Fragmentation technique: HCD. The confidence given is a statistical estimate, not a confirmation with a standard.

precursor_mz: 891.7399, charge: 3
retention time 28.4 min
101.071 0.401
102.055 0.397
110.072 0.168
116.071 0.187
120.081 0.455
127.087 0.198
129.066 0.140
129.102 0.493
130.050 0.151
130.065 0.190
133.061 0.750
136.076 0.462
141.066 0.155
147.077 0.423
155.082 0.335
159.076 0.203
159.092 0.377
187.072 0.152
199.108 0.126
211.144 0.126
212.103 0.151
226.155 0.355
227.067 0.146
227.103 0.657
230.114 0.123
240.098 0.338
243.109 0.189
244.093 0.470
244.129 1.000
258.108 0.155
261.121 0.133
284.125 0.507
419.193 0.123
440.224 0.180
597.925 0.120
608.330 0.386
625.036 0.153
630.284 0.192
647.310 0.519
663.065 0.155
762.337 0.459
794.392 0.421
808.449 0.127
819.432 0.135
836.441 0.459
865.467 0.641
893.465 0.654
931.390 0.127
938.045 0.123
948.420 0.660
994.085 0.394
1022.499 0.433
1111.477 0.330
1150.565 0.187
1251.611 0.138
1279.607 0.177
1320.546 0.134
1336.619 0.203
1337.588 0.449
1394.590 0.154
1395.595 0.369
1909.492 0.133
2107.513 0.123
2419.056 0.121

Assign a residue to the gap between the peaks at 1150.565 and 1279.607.
It works out to 129.042, which fits glutamate (E) (residue mass 129.043).

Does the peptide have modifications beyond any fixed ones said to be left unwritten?
None.

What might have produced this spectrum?
GEPRAPWVEQEGPEYWDRETQN (prob. 99%)

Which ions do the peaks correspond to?
133.061 [y1], 948.420 [y7], 227.103 [int(EP)], 893.465 [b8], 865.467 [a8], 647.310 [y5], 284.125 [b3], 244.093 [y2-17], 136.076 [immonium Y], 762.337 [y6], 1337.588 [y10], 1022.499 [b9], 794.392 [b7], 101.071 [immonium Q], 102.055 [immonium E], 608.330 [int(PRAPW)], 159.092 [immonium W], 240.098 [int(EQ-18)], 155.082 [int(GP)], 1111.477 [y8], 1336.619 [b12], 159.076 [a2], 127.087 [int(GP-28)], 630.284 [y5-17], 243.109 [y2-18], 1150.565 [b10], 440.224 [b4], 1279.607 [b11], 258.108 [int(EQ)], 1394.590 [y11], 187.072 [b2], 212.103 [b4-17(2+)], 1251.611 [a11], 1320.546 [y10-17], 261.121 [y2], 931.390 [y7-17], 199.108 [int(EP-28)], 230.114 [int(TQ)]

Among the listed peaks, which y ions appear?
y1, y2, y5, y6, y7, y8, y10 and y11.